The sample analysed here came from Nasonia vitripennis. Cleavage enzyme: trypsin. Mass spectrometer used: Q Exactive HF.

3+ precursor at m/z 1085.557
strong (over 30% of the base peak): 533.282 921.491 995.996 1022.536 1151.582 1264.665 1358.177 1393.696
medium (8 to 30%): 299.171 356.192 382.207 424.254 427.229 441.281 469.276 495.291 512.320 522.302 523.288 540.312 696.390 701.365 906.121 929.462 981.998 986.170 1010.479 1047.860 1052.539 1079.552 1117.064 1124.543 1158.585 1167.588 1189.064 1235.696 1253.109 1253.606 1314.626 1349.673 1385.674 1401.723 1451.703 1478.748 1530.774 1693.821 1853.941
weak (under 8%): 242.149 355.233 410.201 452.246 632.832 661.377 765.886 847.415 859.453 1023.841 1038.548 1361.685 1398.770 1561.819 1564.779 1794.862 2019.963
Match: LGQGLAPIKELDYYYEHIETPYKPNFR
Certainty: very strong
Modified residues: none | Share of listed intensity explained: 88% | Cleavages seen: 19 of 26 | From protein: Uncharacterized protein (A0A7M7G0T6) | Species: Nasonia vitripennis | Observed mass: 3253.649 Da | Order not fixed by the main ion series: G2-Q3, P7-I8, L11-D12, P21-Y22, P24-R27
Matched peaks:
533.282: y4
661.377: y5
921.491: y7
1022.536: y8
1151.582: y9
1264.665: y10
632.832: y10^2+
1401.723: y11
701.365: y11^2+
1530.774: y12
765.886: y12^2+
1693.821: y13
847.415: y13^2+
2019.963: y15
1010.479: y15^2+
1124.543: y17^2+
1189.064: y18^2+
1253.109: y19^2+
1358.177: y21^2+
1393.696: y22^2+
1478.748: y24^2+
986.170: y24^3+
1047.860: y26^3+
299.171: b3
356.192: b4
469.276: b5
540.312: b6
1235.696: b12
1398.770: b13
1561.819: b14
1853.941: b16
995.996: b17^2+
1052.539: b18^2+
1117.064: b19^2+
1167.588: b20^2+
1361.685: b23^2+
1349.673: y21-NH3^2+
452.246: b5-NH3
522.302: b6-H2O
523.288: b6-NH3
495.291: b10-H2O^2+
1158.585: b20-H2O^2+
441.281: a5
512.320: a6
1079.552: parent-H2O^3+
242.149: internal-GLA
696.390: internal-PIKELD
1253.606: y19^2+ isotope